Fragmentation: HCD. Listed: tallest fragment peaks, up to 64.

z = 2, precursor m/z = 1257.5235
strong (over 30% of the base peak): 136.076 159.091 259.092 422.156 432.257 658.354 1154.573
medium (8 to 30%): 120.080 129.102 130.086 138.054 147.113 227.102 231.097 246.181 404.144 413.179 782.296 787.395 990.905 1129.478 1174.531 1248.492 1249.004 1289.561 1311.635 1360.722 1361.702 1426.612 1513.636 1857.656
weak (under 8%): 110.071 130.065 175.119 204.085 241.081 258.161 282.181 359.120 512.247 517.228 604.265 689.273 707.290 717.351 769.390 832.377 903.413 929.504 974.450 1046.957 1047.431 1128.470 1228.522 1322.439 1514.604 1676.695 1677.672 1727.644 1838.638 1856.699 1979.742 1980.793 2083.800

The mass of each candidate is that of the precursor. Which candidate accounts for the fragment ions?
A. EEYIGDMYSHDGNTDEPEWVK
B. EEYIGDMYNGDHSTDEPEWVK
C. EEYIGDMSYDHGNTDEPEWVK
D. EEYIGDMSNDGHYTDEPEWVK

Final answer: A, EEYIGDMYSHDGNTDEPEWVK. For the b and y ions, the match counts are 17 for A, 14 for B, 15 for C and 13 for D.

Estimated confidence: secure, 99%
Peak labels:
110.071	H immonium
129.102	y1-H2O
130.086	y1-NH3
136.076	Y immonium
147.113	y1
159.091	W immonium
227.102	int EP
231.097	a2
241.081	b2-H2O
246.181	y2
259.092	b2
404.144	b3-H2O
413.179	int PEW
422.156	b3
432.257	y3
512.247	int PEWV
517.228	b4-H2O
658.354	y5
689.273	b6-H2O
707.290	b6
769.390	y6-H2O
787.395	y6
1046.957	y18 2+
1128.470	y19 2+
1174.531	y10
1249.004	precursor-NH3 2+
1289.561	y11
1426.612	y12
1513.636	y13
1676.695	y14
1727.644	b15
1856.699	b16